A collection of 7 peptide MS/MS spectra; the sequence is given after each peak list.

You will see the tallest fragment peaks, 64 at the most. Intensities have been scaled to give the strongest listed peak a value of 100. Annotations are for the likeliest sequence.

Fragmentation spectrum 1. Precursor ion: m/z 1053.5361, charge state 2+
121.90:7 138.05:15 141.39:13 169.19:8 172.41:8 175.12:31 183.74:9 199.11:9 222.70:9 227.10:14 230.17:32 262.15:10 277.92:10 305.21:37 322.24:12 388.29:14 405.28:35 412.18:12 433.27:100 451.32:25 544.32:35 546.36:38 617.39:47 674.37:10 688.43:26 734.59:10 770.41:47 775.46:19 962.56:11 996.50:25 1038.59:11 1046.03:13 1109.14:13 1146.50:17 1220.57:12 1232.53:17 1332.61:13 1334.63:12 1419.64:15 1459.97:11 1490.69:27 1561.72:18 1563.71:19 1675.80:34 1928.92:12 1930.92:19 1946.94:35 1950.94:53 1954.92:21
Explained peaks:
175.12: y1
544.32: y5
770.41: y7
996.50: y9
1232.53: y11
433.27: b1
546.36: b2
617.39: b3
688.43: b4
775.46: b5
405.28: a1
199.11: int PE-CO
227.10: int PE
412.18: int PEGQ
305.21: cleaved tag
Sequence: [+304.2071]-QLAASVSC[+45.9877]PEPEGQIAR
Estimated confidence: 90%
Not ruled out: -

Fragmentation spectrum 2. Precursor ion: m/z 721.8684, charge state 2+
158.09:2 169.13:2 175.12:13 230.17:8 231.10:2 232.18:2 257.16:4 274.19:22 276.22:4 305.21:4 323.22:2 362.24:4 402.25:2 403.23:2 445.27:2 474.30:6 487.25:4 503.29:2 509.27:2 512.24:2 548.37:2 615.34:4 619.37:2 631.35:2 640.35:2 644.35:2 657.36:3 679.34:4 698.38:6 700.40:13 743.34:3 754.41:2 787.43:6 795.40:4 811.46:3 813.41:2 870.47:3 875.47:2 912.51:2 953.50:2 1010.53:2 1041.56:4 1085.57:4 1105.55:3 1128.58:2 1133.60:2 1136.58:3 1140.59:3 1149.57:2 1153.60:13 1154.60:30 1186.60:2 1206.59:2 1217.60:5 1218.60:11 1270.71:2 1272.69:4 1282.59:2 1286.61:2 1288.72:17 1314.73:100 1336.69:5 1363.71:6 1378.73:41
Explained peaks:
175.12: y1
274.19: y2
403.23: y3
700.40: y6
787.43: y7
362.24: b1
509.27: b2
743.34: b4
158.09: y1-NH3
257.16: y2-NH3
487.25: y4-NH3
870.47: y8-CH4SO
445.27: b2-CH4SO
679.34: b4-CH4SO
875.47: b6-CH4SO
1105.55: b8-CH4SO
305.21: cleaved tag
Sequence: [+304.2071]-GM[+15.9949]M[+15.9949]SPVTEVR
Estimated confidence: 99%
Not ruled out: -

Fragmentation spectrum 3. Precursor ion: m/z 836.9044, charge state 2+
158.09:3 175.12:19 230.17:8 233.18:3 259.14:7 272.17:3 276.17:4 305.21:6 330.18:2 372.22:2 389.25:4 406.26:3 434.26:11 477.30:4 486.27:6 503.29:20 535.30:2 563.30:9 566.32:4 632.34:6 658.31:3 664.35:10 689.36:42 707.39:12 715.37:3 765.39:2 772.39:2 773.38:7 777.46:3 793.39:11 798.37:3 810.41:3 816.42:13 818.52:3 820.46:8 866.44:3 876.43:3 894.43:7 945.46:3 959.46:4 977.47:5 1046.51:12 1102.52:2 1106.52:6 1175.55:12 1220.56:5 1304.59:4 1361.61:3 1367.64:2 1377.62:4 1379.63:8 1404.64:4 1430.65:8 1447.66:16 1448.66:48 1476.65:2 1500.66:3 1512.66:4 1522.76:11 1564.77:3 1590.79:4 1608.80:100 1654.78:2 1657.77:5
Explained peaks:
175.12: y1
276.17: y2
389.25: y3
503.29: y4
632.34: y5
434.26: b1
563.30: b2
664.35: b3
793.39: b4
894.43: b5
158.09: y1-NH3
259.14: y2-NH3
372.22: y3-NH3
486.27: y4-NH3
715.37: y6-CH4SO
816.42: y7-CH4SO
945.46: y8-CH4SO
1046.51: y9-CH4SO
1175.55: y10-CH4SO
876.43: b5-H2O
977.47: b6-CH4SO
1106.52: b7-CH4SO
1220.56: b8-CH4SO
1379.63: b9-H2O
406.26: a1
535.30: a2
765.39: a4
866.44: a5
305.21: cleaved tag
Sequence: [+304.2071]-EETETM[+15.9949]ENLTR
Estimated confidence: 99%
Not ruled out: -

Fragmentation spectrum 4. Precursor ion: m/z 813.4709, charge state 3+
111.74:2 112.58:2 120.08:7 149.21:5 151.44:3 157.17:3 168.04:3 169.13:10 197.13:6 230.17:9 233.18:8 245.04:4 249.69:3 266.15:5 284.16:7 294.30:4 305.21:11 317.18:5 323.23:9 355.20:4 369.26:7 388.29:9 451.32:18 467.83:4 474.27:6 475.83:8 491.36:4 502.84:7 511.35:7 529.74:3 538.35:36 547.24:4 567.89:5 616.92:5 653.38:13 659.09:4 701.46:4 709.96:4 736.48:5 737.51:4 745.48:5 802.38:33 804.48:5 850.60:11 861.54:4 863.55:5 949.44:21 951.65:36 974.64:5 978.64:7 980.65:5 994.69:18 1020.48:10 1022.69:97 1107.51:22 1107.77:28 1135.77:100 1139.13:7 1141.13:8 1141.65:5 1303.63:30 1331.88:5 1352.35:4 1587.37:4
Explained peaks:
451.32: y1
538.35: y2
653.38: y3
802.38: y4
949.44: y5
1020.48: y6
1107.51: y7
1303.63: y9
737.51: b1
369.26: b1++
850.60: b2
951.65: b3
1022.69: b4
1135.77: b5
616.92: b6++
1331.88: b7
709.96: b8++
745.48: b9++
502.84: b4-H2O++
736.48: b9-H2O++
994.69: a4
1107.77: a5
169.13: int PV-CO
197.13: int PV
266.15: int PVS-H2O
284.16: int PVS
355.20: int PVSA
120.08: immonium F
305.21: cleaved tag
Sequence: [+304.2071]-K[+304.2071]LTAIPVSAFC[+45.9877]DSK[+304.2071]
Estimated confidence: 90%
Not ruled out: -

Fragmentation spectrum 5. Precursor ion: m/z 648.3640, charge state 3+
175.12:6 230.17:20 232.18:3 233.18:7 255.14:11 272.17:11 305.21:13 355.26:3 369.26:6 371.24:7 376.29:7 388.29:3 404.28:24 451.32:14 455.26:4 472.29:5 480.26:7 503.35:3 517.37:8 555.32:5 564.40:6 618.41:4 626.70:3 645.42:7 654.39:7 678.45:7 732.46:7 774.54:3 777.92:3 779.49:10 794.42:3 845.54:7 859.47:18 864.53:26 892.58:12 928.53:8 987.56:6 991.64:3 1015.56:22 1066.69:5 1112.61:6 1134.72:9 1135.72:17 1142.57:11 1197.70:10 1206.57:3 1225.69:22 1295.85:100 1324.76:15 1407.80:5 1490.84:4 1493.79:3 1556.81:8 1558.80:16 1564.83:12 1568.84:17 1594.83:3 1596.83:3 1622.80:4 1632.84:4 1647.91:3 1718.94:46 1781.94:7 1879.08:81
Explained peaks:
175.12: y1
272.17: y2
371.24: y3
472.29: y4
928.53: y8
1206.57: y10
369.26: b1++
1015.56: b3
1112.61: b4
1225.69: b5
1324.76: b6
255.14: y2-NH3
455.26: y4-NH3
555.32: y5-CH4SO
654.39: y6-CH4SO
864.53: y8-CH4SO
1142.57: y10-CH4SO
1407.80: b7-CH4SO
777.92: b8-H2O++
987.56: a3
1197.70: a5
305.21: cleaved tag
Sequence: [+304.2071]-K[+304.2071]C[+45.9877]EPIVM[+15.9949]TVPR
Estimated confidence: 90%
Not ruled out: -

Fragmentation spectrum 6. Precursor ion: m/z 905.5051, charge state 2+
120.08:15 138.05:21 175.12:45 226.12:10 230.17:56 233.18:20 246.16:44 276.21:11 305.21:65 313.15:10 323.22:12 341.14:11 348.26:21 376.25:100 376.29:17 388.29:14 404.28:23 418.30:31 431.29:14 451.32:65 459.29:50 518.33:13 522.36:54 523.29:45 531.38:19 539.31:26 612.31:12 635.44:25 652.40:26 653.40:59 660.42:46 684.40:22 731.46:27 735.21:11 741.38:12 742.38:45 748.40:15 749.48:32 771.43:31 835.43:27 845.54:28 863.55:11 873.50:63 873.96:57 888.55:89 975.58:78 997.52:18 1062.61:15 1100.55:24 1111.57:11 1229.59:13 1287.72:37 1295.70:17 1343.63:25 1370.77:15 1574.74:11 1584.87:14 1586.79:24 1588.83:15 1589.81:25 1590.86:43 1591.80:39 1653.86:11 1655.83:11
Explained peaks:
451.32: y1
522.36: y2
635.44: y3
749.48: y4
975.58: y6
1062.61: y7
1287.72: y9
376.25: b1
523.29: b2
748.40: b4
835.43: b5
1370.77: y10-CH4SO
459.29: b2-CH4SO
684.40: b4-CH4SO
771.43: b5-CH4SO
997.52: b7-CH4SO
1111.57: b8-CH4SO
1295.70: b10-CH4SO
348.26: a1
873.50: p-CH4SO++
313.15: int PQS
341.14: int PEN
305.21: cleaved tag
Sequence: [+304.2071]-AM[+15.9949]PQSPENIAK[+304.2071]
Estimated confidence: 99%
Not ruled out: -

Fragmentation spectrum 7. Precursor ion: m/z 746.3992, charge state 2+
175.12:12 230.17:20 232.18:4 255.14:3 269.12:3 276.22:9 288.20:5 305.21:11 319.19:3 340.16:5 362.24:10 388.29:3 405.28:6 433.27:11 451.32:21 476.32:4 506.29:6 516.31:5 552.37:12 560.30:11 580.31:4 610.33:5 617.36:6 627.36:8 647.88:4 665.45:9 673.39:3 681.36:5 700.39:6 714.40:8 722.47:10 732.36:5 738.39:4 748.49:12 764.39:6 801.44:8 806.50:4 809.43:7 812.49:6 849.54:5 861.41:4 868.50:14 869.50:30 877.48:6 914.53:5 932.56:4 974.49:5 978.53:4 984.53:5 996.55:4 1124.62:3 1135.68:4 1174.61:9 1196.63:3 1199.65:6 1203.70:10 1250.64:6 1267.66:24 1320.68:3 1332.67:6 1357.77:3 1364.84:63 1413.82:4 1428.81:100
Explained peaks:
175.12: y1
288.20: y2
627.36: y6
868.50: y8
362.24: b1
610.33: y6-NH3
738.39: y7-NH3
560.30: b3-CH4SO
673.39: b4-CH4SO
801.44: b5-CH4SO
714.40: p-CH4SO++
305.21: cleaved tag
Sequence: [+304.2071]-GM[+15.9949]DLQPGNALR
Estimated confidence: 90%
Not ruled out: -

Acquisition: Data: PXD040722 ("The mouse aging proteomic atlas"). The sample under study is from Mus musculus. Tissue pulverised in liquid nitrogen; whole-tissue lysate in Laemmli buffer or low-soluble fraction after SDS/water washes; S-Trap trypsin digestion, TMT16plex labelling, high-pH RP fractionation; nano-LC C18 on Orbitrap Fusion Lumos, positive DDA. The protease used was trypsin. Data acquired on Orbitrap Fusion Lumos.